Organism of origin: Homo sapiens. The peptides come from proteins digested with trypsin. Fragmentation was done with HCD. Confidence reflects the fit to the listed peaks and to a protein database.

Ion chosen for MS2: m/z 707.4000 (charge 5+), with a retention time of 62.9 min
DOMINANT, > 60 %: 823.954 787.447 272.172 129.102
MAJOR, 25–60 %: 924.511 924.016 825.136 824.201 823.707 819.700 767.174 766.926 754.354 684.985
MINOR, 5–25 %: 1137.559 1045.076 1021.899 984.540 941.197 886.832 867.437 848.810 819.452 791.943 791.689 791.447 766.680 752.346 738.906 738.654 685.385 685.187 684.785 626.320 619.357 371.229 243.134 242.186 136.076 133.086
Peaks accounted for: imm(Y) at 136.076, b2 at 242.186, y2 at 272.172, b3 at 371.229, y30 5+ at 684.785, y30 5+ isotope at 684.985, y30 5+ 2nd isotope at 685.187, y30 5+ 3rd isotope at 685.385, y21 3+ at 787.447, y22 3+ at 825.136, y23 3+ at 848.810, y24 3+ at 886.832, y25 3+ at 941.197, y27 3+ at 1021.899
Best match: LKEVLEYNAIGGKYNRGLTVVVAFRELVEPR
How sure: 90%
Could also be: none in contention
Modified residues: none; Theoretical neutral mass: 3531.9566 Da; Precursor error: +2.0 ppm; Matched intensity: 37%; Species: Homo sapiens; Measured neutral mass: 3531.964 Da; Residues the ladder does not order: L5-E6, G11-E29, P30-R31